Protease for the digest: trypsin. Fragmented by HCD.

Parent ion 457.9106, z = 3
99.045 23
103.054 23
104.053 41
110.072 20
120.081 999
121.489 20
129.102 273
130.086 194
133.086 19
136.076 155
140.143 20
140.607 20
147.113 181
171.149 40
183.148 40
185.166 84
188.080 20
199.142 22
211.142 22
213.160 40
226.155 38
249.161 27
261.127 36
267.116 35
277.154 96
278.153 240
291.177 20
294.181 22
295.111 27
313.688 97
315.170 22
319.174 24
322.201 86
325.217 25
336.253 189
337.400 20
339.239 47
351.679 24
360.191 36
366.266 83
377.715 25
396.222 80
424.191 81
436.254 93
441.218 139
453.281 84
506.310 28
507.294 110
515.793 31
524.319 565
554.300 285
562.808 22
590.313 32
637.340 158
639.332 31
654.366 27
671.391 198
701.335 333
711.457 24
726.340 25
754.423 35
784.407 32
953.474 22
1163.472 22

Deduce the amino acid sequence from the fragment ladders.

In neutral form, the 3+ precursor at m/z 457.9106 has a mass of 1370.710 Da.

y-ion series, C-terminus onward, starting at 19.018 (water plus a proton):
y1 147.113: +128.095 = K
y2 278.153: +131.040 = M
y3 441.218: +163.065 = Y
y4 554.300: +113.082 = L/I
y5 701.335: +147.035 = M(+15.99)
Going from the last y ion to the whole peptide (MH+): 670.38 = residues left unassigned

The b ions, taken from the N-terminus, build up from a proton (1.007):
b2 226.155: +225.148 = a gap that may be K + P (this step gives no order)
b3 339.239: +113.084 = L/I
b4 453.281: +114.042 = N
b5 524.319: +71.038 = A
b6 671.391: +147.072 = F

That gives [225.148 Da]LNAFM(ox)LYMK; these steps do not settle the rest. Mass does not tell L from I, so L stands for either.

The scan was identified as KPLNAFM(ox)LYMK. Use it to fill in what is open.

225.148 Da is KP, whose residues add up to 225.148.
The peptide's calculated mass is 1370.709 Da.

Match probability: 99%
Interpreted peaks: 104.053 [M immonium], 120.081 [F immonium], 129.102 [y1-18], 130.086 [y1-17], 136.076 [Y immonium], 147.113 [y1], 183.148 [internal PL-28], 211.142 [internal PL], 226.155 [b2], 249.161 [internal LY-28], 261.127 [y2-17], 267.116 [internal FM(ox)-28], 277.154 [internal LY], 278.153 [y2], 295.111 [internal FM(ox)], 339.239 [b3], 396.222 [internal PLNA], 424.191 [y3-17], 436.254 [b4-17], 441.218 [y3], 453.281 [b4], 506.310 [b5-18], 507.294 [b5-17], 524.319 [b5], 554.300 [y4], 637.340 [y5-64], 654.366 [b6-17], 671.391 [b6], 701.335 [y5], 754.423 [b7-64], 784.407 [y6-64]